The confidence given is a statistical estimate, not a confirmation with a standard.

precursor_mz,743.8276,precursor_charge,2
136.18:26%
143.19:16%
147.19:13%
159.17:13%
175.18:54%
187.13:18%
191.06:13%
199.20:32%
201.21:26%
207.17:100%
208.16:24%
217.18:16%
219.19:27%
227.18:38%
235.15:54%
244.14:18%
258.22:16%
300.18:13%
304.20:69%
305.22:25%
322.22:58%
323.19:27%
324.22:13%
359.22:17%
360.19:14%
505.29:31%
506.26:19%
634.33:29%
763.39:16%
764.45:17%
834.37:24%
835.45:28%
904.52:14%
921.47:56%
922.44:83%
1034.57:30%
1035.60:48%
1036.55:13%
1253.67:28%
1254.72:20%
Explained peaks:
175.18 y1
207.17 a2
217.18 b2-H2O
235.15 b2
304.20 b3-H2O
322.22 b3
505.29 y4
634.33 y5
763.39 y6
834.37 y7
835.45 b8-H2O
904.52 y8-NH3
921.47 y8
1034.57 y9
Proposed peptide: SFSMLSAEESQDR
Match confidence: 99%
Alternatives: none
Modified residues: none
Calculated mass: 1485.6406 Da
Precursor mass error: +0.1 ppm
Share of listed intensity explained: 49%
Bonds covered: 9 of 12
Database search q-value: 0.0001
Source protein: Reticulocalbin-3 (LOC410216, A0A7M7R7I1)
Position in protein: 121-133
Protein's organism: Apis mellifera

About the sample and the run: The sample was taken from Apis mellifera. The sample: material: hemocytes; extract: cell-surface tryptic shaving peptides. Enzymatic digestion was performed using trypsin. Spectra from Orbitrap Exploris 240, fragmentation method HCD. Fragment masses are of low resolution, good to about 0.5 m/z.